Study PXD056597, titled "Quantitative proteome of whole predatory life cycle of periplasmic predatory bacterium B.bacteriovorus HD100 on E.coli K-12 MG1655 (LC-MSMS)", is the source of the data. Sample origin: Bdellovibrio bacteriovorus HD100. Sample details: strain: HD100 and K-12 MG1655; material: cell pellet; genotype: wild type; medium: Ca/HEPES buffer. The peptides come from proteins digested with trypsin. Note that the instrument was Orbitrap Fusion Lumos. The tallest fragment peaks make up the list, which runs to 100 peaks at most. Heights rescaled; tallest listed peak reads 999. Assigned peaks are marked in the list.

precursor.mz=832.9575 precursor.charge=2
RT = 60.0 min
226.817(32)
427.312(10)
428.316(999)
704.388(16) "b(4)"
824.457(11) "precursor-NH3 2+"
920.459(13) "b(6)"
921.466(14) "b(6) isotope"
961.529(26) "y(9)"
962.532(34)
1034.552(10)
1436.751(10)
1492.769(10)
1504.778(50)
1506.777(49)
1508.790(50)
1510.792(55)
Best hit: (tmtpro)-GLNDSEIVISGTR
Conf.: uncertain, 60%
Neutral mass: 1663.900 Da